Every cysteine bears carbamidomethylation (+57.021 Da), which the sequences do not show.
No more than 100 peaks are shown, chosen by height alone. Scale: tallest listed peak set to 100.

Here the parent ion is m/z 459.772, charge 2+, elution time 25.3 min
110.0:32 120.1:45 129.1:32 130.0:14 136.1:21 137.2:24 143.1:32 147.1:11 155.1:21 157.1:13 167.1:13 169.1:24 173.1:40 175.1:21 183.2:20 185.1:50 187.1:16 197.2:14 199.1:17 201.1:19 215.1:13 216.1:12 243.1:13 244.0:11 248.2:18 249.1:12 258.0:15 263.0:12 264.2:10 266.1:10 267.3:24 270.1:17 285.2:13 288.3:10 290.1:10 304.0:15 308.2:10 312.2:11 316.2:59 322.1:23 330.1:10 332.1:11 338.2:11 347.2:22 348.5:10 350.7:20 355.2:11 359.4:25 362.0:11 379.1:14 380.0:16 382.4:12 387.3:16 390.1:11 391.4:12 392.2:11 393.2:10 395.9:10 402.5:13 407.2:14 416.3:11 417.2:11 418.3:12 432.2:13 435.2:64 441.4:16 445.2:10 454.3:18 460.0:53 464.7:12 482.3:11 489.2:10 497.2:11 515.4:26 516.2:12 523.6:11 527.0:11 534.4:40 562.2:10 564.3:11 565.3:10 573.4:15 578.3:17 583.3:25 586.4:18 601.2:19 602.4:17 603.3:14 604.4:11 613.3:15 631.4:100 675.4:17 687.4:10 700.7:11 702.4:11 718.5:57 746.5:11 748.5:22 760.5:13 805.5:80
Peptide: LSSPVLHR[+10.0083] (confidence 0.99)
Formula: C34[13C]6H69N9[15N]4O11
Cleavages seen: 7 of 7
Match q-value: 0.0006
Protein: Drebrin (DBN1, Q16643)
Location: 140-147
Species: Homo sapiens
Identified fragments: y5 at 631.4; y7 at 805.5; y3 at 435.2; y5 2+ at 316.2; y6 at 718.5; y1 at 185.1; y4 at 534.4; a2 at 173.1; imm(H) at 110.0; y2 at 322.1; b2-H2O at 183.2; b2 at 201.1; b3-H2O at 270.1; y1-H2O at 167.1; y3-NH3 at 418.3

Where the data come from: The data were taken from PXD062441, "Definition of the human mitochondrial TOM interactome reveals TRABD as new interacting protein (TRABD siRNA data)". Taxonomy: Homo sapiens. Sample details: strain: HEK293 Flp-In T-REx; material: whole cell lysate; medium: SILAC DMEM high glucose with 10% dialyzed FBS; time: 72 h after siRNA transfection; silac mix: TRABD siRNA versus non-targeting siRNA. Digestion of the proteins employed trypsin. The mass spectrometer used was Orbitrap Ascend, with HCD as the fragmentation method. Fragments were measured at unit resolution, so match them within 0.5 m/z.